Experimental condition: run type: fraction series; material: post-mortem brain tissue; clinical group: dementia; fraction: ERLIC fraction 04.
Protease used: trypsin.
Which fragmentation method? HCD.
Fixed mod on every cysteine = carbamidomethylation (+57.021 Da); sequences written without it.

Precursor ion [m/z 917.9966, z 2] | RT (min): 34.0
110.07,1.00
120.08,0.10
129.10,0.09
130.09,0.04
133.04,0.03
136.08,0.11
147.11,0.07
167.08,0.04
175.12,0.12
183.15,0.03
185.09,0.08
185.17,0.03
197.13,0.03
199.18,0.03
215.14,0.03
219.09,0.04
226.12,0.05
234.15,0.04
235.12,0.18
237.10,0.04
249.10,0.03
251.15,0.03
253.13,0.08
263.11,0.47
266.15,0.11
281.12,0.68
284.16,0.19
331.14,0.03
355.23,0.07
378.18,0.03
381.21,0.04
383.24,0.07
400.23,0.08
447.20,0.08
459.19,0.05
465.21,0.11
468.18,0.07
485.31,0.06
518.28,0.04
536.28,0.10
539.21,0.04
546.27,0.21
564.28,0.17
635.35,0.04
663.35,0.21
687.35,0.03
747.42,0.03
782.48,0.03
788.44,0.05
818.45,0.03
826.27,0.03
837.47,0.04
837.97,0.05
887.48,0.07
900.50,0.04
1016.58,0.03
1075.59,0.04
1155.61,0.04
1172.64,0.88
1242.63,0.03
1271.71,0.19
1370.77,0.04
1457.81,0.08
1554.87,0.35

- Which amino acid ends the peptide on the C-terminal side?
  Arginine, i.e. R.

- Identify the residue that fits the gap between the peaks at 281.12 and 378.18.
  Peak-to-peak difference 97.06; matches proline (P), residue mass 97.05.

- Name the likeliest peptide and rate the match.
  [+42.0106]-THPSVVPGSIAFSLPQR (firm)

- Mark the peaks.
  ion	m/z
imm. H	110.07
imm. F	120.08
internal PS-H2O	167.08
y1	175.12
internal PS	185.09
internal VP	197.13
internal PQ	226.12
internal HP	235.12
a2	253.13
b2-H2O	263.11
internal PSV-H2O	266.15
b2	281.12
internal PSV	284.16
b3	378.18
y3	400.23
b4-H2O	447.20
b4	465.21
a5	536.28
b5-H2O	546.27
b5	564.28
a6	635.35
b6	663.35
y6	747.42
y7	818.45
y16-H2O 2+	837.47
y16-H2O 2+ isotope	837.97
y10	1075.59
y11	1172.64
y12	1271.71
y13	1370.77
y14	1457.81
y15	1554.87